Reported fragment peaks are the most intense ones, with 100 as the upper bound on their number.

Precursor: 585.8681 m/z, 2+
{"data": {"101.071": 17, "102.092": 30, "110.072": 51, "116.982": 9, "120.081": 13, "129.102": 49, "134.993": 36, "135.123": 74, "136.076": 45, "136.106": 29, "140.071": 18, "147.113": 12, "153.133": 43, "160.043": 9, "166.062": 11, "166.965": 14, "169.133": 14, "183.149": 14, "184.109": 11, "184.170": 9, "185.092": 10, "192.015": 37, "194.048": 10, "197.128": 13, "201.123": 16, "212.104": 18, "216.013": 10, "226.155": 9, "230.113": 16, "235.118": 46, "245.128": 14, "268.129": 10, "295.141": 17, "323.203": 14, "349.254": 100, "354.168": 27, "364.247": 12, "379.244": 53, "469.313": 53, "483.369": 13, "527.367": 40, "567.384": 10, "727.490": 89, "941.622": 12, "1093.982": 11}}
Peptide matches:
1) QTTLPFK[Label:13C(6)]PVK[Label:13C(6)] - 0.99
Calculated monoisotopic mass: 1169.7211 Da
Intensity explained: 42%
Backbone bonds with an ion: 5 of 9
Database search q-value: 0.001
Source protein: DNA topoisomerase 2-alpha (Top2a, Q01320)
Location: 1273-1282
Identified fragments: {"a1": 101.07, "F immonium": 120.08, "y1-H2O": 135.12, "y1-NH3": 136.11, "y1": 153.13, "b2-H2O": 212.10, "b2": 230.11, "y3": 349.25, "y6++": 364.25, "internal-PFK[Label:13C(6)]": 379.24, "y4": 483.37, "y6": 727.49, "y8": 941.62}

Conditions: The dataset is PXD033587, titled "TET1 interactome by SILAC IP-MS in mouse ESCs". Sample: Mus musculus. Conditions of this sample: material: embryonic stem cells; silac mix: Tet1 FLAG IP (light) vs empty vector IP (heavy). The digest was prepared with trypsin. Instrument = LTQ Orbitrap Velos; fragmentation = HCD.